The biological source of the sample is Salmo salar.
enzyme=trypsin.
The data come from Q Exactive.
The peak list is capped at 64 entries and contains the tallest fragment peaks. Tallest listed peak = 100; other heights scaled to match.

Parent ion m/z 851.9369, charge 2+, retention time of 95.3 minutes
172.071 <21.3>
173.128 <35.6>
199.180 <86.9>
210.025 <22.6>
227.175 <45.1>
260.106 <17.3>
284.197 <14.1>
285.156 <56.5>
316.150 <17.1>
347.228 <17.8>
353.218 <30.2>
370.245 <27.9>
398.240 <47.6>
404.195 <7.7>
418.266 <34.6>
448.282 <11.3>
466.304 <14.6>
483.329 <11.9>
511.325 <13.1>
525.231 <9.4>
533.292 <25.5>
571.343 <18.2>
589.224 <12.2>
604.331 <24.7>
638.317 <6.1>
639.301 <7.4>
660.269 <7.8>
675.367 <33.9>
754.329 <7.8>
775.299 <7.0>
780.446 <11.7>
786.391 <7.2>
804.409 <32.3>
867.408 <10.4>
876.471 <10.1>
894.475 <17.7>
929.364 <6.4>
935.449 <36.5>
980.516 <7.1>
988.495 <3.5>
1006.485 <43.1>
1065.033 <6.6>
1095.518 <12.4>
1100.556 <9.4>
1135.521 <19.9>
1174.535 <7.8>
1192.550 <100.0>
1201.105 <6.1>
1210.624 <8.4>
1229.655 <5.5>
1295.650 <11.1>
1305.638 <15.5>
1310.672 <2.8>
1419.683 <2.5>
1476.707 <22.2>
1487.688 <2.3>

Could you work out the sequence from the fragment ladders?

Converting the precursor at m/z 851.9369 (2+) to neutral mass gives 1701.859 Da.

Starting from water plus a proton (19.018), the y series reads from the C-terminus:
y? 347.228: +328.210 = an unread stretch
y? 418.266: +71.038 = A
y? 533.292: +115.026 = D
y? 604.331: +71.039 = A
y? 675.367: +71.036 = A
y? 804.409: +129.042 = E
y? 935.449: +131.040 = M
y? 1006.485: +71.036 = A
y? 1135.521: +129.036 = E
y? 1192.550: +57.029 = G
y? 1305.638: +113.088 = L/I
y? 1419.683: +114.045 = N
y? 1476.707: +57.024 = G
Interval from the last y ion to the full peptide (MH+): 226.16 = possibly L/I + L/I

b series read N-terminus first; origin at a proton (1.007):
b2 227.175: +226.168 = possibly L/I + L/I
b3 284.197: +57.022 = G
b4 398.240: +114.043 = N
b5 511.325: +113.085 = L/I

Reading, N- to C-terminus: <gap 226.168>GNLGEAMEAADA<gap 328.210> (unresolved stretches are given as masses). I and L are not distinguished.

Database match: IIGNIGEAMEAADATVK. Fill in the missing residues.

226.168: II, 226.168 by calculation
328.210: TVK, 328.211 by calculation
Peptide mass: 1701.861 Da (calculated).

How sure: 0.99
Marked peaks: 172.071 int. GN | 199.180 a(2) | 227.175 b(2) | 284.197 b(3) | 285.156 int. IGN | 347.228 y(3) | 370.245 a(4) | 398.240 b(4) | 418.266 y(4) | 483.329 a(5) | 511.325 b(5) | 533.292 y(5) | 604.331 y(6) | 675.367 y(7) | 804.409 y(8) | 935.449 y(9) | 1006.485 y(10) | 1135.521 y(11) | 1174.535 y(12)-18 | 1192.550 y(12) | 1305.638 y(13) | 1419.683 y(14) | 1476.707 y(15)